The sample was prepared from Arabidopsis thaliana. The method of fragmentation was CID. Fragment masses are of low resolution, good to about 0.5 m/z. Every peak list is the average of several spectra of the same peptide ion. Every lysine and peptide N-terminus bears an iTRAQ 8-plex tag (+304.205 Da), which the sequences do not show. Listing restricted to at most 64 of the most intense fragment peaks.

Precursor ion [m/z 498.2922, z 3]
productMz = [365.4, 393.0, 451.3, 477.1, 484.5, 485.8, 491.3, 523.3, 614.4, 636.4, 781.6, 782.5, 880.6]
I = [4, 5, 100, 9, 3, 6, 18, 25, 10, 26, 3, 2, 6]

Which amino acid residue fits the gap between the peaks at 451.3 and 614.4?
Peak-to-peak difference 163.1; matches tyrosine (Y), residue mass 163.1.

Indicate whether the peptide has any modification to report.
No, nothing to report.

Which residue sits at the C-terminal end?
Residue: lysine (K).

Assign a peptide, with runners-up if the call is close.
FALENYK, secure, 99%

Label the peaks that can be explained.
y1 (451.3), y5-H2O(2+) or y5-NH3(2+) (477.1), y5(2+) (485.8), b2 (523.3), y2 (614.4), b3 (636.4)

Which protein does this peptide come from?
Probable voltage-gated potassium channel subunit beta (KAB1, O23016), residues 230 to 236.

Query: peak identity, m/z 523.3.
m/z 523.3 is due to b2, that is, the first 2 residues (FA), charge 1+.

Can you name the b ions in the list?
b2 and b3.